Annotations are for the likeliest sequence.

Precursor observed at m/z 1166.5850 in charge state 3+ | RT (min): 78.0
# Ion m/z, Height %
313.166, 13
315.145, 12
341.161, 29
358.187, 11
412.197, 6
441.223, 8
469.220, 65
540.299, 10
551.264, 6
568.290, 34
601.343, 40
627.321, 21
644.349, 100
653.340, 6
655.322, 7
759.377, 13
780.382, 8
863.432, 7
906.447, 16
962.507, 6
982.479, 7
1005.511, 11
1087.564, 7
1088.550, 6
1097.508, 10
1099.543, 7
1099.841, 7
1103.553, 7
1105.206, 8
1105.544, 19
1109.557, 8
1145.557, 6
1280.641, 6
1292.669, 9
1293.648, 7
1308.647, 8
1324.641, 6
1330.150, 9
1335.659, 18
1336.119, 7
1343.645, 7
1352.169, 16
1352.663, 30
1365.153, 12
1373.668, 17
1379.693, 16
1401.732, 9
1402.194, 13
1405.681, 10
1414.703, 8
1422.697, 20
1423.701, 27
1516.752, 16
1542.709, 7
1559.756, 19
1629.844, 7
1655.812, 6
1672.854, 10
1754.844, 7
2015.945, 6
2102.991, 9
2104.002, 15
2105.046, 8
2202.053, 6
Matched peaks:
y6	644.349
y7 +D	759.377
y8 +F	906.447
y9 +V	1005.511
y13	1335.659
y14 +S	1422.697
y15 +H	1559.756
y15^2+	780.382
y16 +I	1672.854
y26^2+	1330.150
y27^2+ +S	1373.668
y32^3+	1105.206
b6	653.340
y6-17	627.321
y10-17	1087.564
y14-17	1405.681
y27-17^2+	1365.153
y28-17^2+	1414.703
b23-17^2+	1145.557
int(PGW)	341.161
int(PGWQ)	469.220
int(PGWQV)	568.290
int(PGWQVS)	655.322
y32^3+ 13C	1105.544
y14 13C	1423.701
Leading candidate: ALPGWQVSGGNVDLTC[+57.0215]GIIHSGSSVVFDGPGK[+43.0058]SR - very low

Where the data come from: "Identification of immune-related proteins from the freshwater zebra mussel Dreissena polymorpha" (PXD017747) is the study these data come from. The sample analysed here came from Dreissena polymorpha. Enzyme: trypsin. Run on Q Exactive HF.